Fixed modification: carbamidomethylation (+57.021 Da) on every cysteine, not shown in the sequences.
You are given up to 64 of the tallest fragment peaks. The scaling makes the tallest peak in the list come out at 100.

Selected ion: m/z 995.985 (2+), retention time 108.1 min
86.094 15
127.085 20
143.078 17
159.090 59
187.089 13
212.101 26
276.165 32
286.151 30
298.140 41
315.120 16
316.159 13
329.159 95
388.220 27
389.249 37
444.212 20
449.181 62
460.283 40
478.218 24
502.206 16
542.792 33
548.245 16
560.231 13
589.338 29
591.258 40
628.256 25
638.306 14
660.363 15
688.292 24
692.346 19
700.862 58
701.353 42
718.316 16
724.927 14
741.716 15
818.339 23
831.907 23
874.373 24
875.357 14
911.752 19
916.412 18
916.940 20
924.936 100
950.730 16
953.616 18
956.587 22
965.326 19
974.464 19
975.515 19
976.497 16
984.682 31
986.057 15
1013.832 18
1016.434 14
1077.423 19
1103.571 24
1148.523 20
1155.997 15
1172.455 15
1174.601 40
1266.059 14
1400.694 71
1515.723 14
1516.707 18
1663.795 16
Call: [Carbamyl]-VWFDPEAQSDIAEAITR
Confidence: good
Mods: carbamylation on the N-terminus
Bonds covered: 12 of 16
From protein: Large ribosomal subunit protein eL19 (rpl19A, I3R7P1)
Protein positions: 22-38
Organism: Haloferax mediterranei
Ions assigned: 276.165 -> y2+, 389.249 -> y3+, 460.283 -> y4+, 589.338 -> y5+, 660.363 -> y6+, 975.515 -> y9+, 1103.571 -> y10+, 1174.601 -> y11+, 1400.694 -> y13+, 700.862 -> y13++, 1515.723 -> y14+, 831.907 -> y15++, 924.936 -> y16++, 329.159 -> b2+, 591.258 -> b4+, 1016.434 -> b8+, 692.346 -> y13-NH3++, 916.412 -> y16-NH3++, 298.140 -> internal-PEA, 449.181 -> internal-WFD, 628.256 -> internal-PEAQSD, 86.094 -> imm. L/I, 159.090 -> imm. W

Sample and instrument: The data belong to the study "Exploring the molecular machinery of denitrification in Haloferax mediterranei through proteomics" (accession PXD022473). The sample under study is from Haloferax mediterranei ATCC 33500. Recorded for this sample: strain: R-4 (ATCC 33500); material: membrane fraction (detergent micelles); genotype: wild type; treatment: anaerobic with 50 mM nitrate (denitrifying); time: 6 days anaerobic incubation; medium: 20% salt water with 0.5% yeast extract; extract: Triton X-100 solubilised membrane proteins; method: reversed-phase peptide LC, positive ESI QTOF, Auto MS/MS. Protein cleavage by trypsin. MS/MS fragmentation: CID.